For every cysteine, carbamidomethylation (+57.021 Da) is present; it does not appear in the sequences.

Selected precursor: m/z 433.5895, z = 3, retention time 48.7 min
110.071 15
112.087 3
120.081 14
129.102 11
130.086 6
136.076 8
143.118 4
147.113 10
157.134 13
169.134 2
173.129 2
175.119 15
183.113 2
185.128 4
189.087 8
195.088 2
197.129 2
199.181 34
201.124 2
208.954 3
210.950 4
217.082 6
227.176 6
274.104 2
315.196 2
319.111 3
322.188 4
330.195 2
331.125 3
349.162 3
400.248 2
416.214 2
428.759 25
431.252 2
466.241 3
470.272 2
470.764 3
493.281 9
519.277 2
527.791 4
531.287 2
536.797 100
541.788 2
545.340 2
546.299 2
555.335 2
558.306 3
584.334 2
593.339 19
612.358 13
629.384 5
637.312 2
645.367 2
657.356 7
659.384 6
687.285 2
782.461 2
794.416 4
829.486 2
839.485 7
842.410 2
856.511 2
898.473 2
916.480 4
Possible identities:
1) IISEGGIGAGLRR (almost certain)
Formula: C55H99N19O17; Calculated mass: 1297.7466 Da; Precursor mass error: +0.0 ppm; Bonds covered: 7 of 12; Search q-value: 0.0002; Residues the ladder does not order: G6-I7, G8-R12
Annotated peaks:
ion	m/z
y11++	536.80
a2	199.18
y9++	428.76
y12++	593.34
y1	175.12
y6-NH3	612.36
y10++	493.28
int(SE-CO)	189.09
y9-NH3	839.49
b2	227.18
int(SE)	217.08
y6	629.38
y11-H2O++	527.79
int(SEGG)	331.13
imm. R-NH3	112.09
y12-H2O++	584.33
y9	856.51
y8++	400.25
y6++	315.20
int(IS)	201.12
y5-NH3	555.34
int(IS-H2O)	183.11
int(IS-CO)	173.13
y8-NH3	782.46
int(SEG)	274.10

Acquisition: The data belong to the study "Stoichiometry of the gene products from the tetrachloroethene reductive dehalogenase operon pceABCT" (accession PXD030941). organism=Dehalobacter restrictus. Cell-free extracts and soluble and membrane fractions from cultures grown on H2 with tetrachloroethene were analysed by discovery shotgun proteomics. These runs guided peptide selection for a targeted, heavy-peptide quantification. The proteins underwent trypsin digestion. Acquired on Orbitrap Exploris 480 with HCD.